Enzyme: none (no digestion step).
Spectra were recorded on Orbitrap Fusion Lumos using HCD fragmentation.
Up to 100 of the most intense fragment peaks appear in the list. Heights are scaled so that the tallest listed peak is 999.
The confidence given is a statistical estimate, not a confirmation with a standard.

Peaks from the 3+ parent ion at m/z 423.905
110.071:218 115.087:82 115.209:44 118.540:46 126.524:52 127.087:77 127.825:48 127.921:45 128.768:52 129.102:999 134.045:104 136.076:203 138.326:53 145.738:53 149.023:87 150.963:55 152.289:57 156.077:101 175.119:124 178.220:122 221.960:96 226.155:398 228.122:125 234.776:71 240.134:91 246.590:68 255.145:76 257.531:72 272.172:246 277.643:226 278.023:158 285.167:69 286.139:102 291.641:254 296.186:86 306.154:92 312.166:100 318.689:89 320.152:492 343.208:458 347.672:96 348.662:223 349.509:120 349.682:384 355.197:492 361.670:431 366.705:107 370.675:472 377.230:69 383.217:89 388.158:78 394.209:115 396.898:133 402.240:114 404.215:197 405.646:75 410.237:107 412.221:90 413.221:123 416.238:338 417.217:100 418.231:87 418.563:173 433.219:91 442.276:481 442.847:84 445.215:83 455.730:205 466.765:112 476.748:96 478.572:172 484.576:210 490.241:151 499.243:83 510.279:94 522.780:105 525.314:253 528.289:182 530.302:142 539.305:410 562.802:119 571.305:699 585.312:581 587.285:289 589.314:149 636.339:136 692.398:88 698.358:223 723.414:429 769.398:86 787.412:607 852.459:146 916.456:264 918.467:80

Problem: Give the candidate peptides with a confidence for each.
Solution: KPKEPTM[+15.9949]VAPR [99%]

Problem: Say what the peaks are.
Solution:
ion	m/z
y1	175.119
b2	226.155
y2-NH3	255.145
y2	272.172
y8+++	306.154
y3	343.208
int(PKE)	355.197
y7++	394.209
precursor-NH3+++	418.231
y4	442.276
int(PTM[+15.9949]V)	445.215
y9++	522.780
y5-CH4SO	525.314
y10-CH4SO++	539.305
y10++	571.305
y5	589.314
y7-CH4SO	723.414
y7-H2O	769.398
y7	787.412
y8-CH4SO	852.459
y8	916.456